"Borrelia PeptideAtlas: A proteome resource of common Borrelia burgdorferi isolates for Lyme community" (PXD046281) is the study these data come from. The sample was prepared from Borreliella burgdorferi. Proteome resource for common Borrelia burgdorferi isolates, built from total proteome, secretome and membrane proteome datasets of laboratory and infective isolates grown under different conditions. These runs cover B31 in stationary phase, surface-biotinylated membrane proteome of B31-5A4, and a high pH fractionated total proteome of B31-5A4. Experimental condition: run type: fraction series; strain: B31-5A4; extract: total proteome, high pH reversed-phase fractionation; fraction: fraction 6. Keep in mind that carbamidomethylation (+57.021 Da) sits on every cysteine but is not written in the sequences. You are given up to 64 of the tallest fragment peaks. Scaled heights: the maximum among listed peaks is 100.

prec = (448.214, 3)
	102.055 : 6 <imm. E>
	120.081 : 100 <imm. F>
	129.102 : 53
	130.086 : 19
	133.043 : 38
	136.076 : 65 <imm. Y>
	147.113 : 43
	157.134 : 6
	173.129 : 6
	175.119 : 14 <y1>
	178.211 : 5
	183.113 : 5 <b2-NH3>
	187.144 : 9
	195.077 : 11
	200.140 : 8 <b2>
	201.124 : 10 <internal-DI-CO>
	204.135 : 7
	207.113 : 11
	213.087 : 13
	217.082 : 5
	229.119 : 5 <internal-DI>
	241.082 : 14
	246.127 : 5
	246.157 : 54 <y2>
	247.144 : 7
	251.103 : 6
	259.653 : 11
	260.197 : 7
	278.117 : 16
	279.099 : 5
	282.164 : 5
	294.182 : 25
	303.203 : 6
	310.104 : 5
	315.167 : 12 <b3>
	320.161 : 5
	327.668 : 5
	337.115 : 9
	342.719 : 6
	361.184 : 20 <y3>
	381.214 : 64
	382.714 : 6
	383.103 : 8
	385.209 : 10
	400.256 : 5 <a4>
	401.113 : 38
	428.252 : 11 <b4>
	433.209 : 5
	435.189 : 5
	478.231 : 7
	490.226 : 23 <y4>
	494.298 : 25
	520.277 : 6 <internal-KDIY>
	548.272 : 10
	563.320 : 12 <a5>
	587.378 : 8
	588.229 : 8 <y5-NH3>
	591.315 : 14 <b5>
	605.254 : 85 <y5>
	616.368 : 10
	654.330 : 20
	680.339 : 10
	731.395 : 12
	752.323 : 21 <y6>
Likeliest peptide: AKDIYFN(deam)EDAR
Match confidence: 0.99
Monoisotopic mass: 1341.6201 Da
Precursor neutral mass: 1341.620 Da
Order taken from the database: A1-K2